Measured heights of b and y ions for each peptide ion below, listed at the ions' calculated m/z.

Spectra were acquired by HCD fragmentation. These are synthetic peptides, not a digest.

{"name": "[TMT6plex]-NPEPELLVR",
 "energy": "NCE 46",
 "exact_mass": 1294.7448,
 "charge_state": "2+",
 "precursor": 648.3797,
 "mass_to_charge": [175.119,274.187,344.213,387.271,441.266,500.355,570.308,629.398,667.361,726.451,796.404,855.493,909.488,952.546],
 "ab": [100,7,54,4,7,20,38,2,1,35,31,2,8,11],
 "ion": ["y_1","y_2","b_1","y_3","b_2","y_4","b_3","y_5","b_4","y_6","b_5","y_7","b_6","y_8"]}

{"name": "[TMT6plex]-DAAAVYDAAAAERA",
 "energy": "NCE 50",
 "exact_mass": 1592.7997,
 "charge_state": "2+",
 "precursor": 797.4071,
 "mass_to_charge": [246.156,345.197,375.199,416.234,446.236,487.271,517.273,558.308,588.310,657.377,659.347,820.440,935.467,1036.506,1178.580],
 "ab": [22,99,8,61,8,77,7,100,30,46,17,3,13,1,1],
 "ion": ["y_2","b_1","y_3","b_2","y_4","b_3","y_5","b_4","y_6","b_5","y_7","b_6","b_7","y_10","y_12"]}

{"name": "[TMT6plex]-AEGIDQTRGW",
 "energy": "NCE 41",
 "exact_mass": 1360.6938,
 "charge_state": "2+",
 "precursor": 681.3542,
 "mass_to_charge": [205.097,262.119,301.207,418.220,430.250,487.271,519.267,531.254,550.799,579.309,600.355,647.326,715.382,762.353,843.441,875.437,932.458,944.489,1061.501],
 "ab": [12,15,28,10,32,60,9,4,9,4,37,78,100,7,20,8,25,8,10],
 "ion": ["y_1","y_2","b_1","y_3","b_2","b_3","y_4","y_9²⁺","b_8²⁺","b_9²⁺","b_4","y_5","b_5","y_6","b_6","y_7","y_8","b_7","y_9"]}

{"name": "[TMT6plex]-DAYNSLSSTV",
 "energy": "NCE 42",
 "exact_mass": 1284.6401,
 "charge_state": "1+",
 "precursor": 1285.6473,
 "mass_to_charge": [219.134,345.197,416.234,579.298,693.341,780.373,893.457,980.489],
 "ab": [2,100,58,31,35,15,2,1],
 "ion": ["y_2","b_1","b_2","b_3","b_4","b_5","b_6","b_7"]}

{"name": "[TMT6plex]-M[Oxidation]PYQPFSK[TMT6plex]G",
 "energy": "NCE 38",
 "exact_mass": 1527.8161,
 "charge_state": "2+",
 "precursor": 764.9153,
 "mass_to_charge": [377.206,382.729,433.297,474.258,520.329,576.816,637.322,667.398,727.399,764.450,892.509,1055.572,1152.625],
 "ab": [39,1,10,1,19,4,4,7,2,100,10,4,39],
 "ion": ["b_1","y_5²⁺","y_2","b_2","y_3","y_8²⁺","b_3","y_4","b_8²⁺","y_5","y_6","y_7","y_8"]}